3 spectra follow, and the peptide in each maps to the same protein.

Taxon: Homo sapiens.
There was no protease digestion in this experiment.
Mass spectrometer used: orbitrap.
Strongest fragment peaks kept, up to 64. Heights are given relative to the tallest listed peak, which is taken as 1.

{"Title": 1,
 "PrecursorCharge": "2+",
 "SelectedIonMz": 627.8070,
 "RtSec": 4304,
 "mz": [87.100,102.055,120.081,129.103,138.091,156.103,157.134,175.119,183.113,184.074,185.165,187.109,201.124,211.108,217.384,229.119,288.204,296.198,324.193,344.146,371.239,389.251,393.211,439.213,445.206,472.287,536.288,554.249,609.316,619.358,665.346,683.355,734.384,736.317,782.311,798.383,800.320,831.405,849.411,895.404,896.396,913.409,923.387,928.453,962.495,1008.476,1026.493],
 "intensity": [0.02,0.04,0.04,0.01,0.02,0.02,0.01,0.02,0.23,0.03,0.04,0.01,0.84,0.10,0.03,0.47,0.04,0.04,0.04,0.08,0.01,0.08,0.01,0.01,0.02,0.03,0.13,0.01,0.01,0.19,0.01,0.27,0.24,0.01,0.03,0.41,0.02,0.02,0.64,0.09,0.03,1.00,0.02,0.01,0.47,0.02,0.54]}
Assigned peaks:
a1: 102.055
F immonium: 120.081
a2: 201.124
b2-H2O: 211.108
b2: 229.119
y2: 288.204
b3-H2O: 324.193
internal-IDD: 344.146
y3-H2O: 371.239
y3: 389.251
y4-CH4SO: 472.287
y4: 536.288
b5-H2O: 554.249
y5-CH4SO: 619.358
y5-H2O: 665.346
y5: 683.355
y6-CH4SO: 734.384
y6: 798.383
y7-CH4SO: 849.411
y7-H2O: 895.404
y7: 913.409
y8-CH4SO: 962.495
y8-H2O: 1008.476
y8: 1026.493
Rank 1: EVIDDFM[Oxidation]TRL 0.99

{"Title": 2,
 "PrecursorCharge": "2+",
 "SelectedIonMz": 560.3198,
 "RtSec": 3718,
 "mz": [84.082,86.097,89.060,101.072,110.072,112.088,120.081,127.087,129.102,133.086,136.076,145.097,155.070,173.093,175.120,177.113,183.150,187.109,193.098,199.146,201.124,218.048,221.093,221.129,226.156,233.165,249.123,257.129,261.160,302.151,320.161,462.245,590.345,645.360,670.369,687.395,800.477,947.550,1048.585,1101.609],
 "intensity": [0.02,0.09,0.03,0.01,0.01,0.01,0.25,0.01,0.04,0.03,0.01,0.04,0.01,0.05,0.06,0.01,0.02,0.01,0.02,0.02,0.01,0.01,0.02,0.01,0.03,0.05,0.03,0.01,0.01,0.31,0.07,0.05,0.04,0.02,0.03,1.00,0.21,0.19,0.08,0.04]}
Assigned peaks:
K-NH3 immonium: 84.082
L/I immonium: 86.097
R-NH3 immonium: 112.088
F immonium: 120.081
a2: 145.097
b2: 173.093
y1: 175.120
internal-TF-CO: 221.129
internal-PK: 226.156
internal-FL-CO: 233.165
internal-TF: 249.123
internal-FL: 261.160
b3-H2O: 302.151
b3: 320.161
y3: 462.245
y4: 590.345
y5-NH3: 670.369
y5: 687.395
y6: 800.477
y7: 947.550
y8: 1048.585
Rank 1: ATFLPKWTR 0.99

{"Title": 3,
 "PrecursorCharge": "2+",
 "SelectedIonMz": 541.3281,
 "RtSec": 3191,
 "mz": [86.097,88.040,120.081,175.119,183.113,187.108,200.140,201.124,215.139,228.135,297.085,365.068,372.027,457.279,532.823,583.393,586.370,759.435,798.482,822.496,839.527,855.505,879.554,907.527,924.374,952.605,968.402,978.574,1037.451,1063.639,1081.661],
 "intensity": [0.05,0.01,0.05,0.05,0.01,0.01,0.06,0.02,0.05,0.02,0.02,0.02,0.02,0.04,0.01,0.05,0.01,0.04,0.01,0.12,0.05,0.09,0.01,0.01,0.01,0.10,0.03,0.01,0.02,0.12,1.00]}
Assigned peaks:
L/I immonium: 86.097
y1: 175.119
a2: 215.139
p-NH3^2: 532.823
y5: 586.370
y7-NH3: 822.496
y7: 839.527
b8: 907.527
y8: 952.605
Rank 1: EIPRLGQLR 0.99

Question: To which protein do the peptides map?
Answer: Sterol 26-hydroxylase, mitochondrial (CYP27A1, Q02318).

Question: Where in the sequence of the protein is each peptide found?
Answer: EIPRLGQLR (59-67), EVIDDFMTRL (180-189), ATFLPKWTR (254-262).

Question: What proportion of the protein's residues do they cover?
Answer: A total of 28 of 531 residues (5%).